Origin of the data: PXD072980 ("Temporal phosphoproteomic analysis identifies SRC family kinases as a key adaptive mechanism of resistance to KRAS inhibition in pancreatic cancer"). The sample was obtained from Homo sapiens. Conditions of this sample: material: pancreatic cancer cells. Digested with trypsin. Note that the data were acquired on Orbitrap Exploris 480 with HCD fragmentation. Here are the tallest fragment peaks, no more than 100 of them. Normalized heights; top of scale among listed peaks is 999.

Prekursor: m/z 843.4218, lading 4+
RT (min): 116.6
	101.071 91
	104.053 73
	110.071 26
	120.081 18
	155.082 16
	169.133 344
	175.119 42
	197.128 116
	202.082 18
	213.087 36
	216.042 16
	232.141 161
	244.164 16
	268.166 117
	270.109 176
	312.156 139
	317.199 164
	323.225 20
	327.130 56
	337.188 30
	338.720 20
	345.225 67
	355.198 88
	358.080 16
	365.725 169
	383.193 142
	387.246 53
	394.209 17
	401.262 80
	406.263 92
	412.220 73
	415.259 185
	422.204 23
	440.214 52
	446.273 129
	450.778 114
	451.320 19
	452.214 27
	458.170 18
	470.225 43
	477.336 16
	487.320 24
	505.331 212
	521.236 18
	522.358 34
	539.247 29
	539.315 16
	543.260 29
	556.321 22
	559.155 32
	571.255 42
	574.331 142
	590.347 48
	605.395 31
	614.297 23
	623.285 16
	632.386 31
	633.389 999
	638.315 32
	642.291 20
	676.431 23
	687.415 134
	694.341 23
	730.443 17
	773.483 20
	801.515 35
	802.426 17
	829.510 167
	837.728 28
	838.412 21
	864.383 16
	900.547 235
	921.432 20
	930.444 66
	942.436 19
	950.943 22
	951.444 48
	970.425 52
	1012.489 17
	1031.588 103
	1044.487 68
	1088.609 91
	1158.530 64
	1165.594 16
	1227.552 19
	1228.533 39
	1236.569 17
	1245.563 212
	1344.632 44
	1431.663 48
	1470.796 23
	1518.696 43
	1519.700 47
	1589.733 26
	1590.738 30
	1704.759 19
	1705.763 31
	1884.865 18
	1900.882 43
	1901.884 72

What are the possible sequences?
(+304.21)-TVQPVAMGPDGLPVDASSVSNNY(+79.97)IQTLGR
Conf.: secure

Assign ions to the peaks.
101.071 imm(Q), 104.053 imm(M), 155.082 GP internal, 169.133 PV-CO internal, 175.119 y1, 197.128 PV internal, 202.082 SN internal, 213.087 PD internal, 216.042 imm(Y(ph)), 232.141 y2, 268.166 PVA internal, 270.109 GPD internal, 312.156 PVD internal, 327.130 GPDG internal, 345.225 y3, 358.080 NY(+79.97) internal, 383.193 PDGL internal, 406.263 b1, 446.273 y4, 470.225 PVDAS internal, 477.336 a2, 487.320 b2-H2O, 505.331 b2, 556.321 y5-H2O, 559.155 SNNY(+79.97) internal, 571.255 y9-NH3 2+, 574.331 y5, 605.395 a3, 623.285 y10 2+, 633.389 b3, 687.415 y6, 730.443 b4, 801.515 a5, 829.510 b5, 900.547 b6, 930.444 y7, 942.436 y17-NH3 2+, 950.943 y17 2+, 951.444 y17 2+ M+1, 1031.588 b7, 1044.487 y8, 1088.609 b8, 1158.530 y9, 1227.552 y10-H2O, 1228.533 y10-NH3, 1245.563 y10, 1344.632 y11, 1431.663 y12, 1470.796 b12, 1518.696 y13, 1519.700 y13 M+1, 1589.733 y14, 1590.738 y14 M+1, 1704.759 y15, 1705.763 y15 M+1, 1900.882 y17, 1901.884 y17 M+1

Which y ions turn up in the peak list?
y1, y2, y3, y4, y5, y6, y7, y8, y9, y10, y11, y12, y13, y14, y15 and y17.

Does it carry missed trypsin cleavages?
No missed sites.

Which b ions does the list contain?
b1, b2, b3, b4, b5, b6, b7, b8 and b12.